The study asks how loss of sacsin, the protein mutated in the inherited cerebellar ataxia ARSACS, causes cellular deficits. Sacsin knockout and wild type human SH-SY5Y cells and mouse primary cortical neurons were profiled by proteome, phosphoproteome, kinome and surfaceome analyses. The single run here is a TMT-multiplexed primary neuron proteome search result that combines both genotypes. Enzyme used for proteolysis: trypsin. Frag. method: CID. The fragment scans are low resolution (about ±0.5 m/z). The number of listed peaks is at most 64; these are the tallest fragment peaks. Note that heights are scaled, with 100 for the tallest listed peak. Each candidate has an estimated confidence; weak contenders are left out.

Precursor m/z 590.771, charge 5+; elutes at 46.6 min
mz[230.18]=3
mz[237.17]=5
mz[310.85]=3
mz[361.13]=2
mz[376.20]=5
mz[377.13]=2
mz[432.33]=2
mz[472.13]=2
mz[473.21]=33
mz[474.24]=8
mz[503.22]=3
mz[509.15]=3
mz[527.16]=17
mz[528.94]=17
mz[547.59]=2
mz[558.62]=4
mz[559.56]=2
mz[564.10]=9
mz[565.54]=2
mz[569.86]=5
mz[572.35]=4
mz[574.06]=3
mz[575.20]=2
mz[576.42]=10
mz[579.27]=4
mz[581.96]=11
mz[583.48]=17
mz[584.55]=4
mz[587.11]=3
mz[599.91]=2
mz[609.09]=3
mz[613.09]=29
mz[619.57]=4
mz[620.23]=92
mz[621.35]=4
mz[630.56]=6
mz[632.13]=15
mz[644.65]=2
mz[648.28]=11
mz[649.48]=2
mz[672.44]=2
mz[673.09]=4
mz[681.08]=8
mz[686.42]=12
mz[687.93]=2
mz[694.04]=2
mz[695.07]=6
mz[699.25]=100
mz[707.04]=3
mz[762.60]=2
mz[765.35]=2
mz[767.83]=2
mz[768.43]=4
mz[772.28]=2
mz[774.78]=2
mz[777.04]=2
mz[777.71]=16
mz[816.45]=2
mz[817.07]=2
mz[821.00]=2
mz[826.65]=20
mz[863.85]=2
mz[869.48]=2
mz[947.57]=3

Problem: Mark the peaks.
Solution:
376.20	y(1) +K[TMT6plex]
473.21	y(2) +P
237.17	y(2)++
620.23	y(3) +F
686.42	y(8)++
947.57	y(13)++
632.13	y(13)+++
361.13	b(1) +[TMT6plex]-M
503.22	b(3) +AA
699.25	b(5) +PV
528.94	b(6)++ +K[TMT6plex]
527.16	b(11)+++
777.71	b(16)+++
826.65	b(17)+++ +F
474.24	y(2) isotope
621.35	y(3) isotope

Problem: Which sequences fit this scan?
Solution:
#1 [TMT6plex]-MAAPVK[TMT6plex]PPATRPK[TMT6plex]PTVFPK[TMT6plex]: 0.99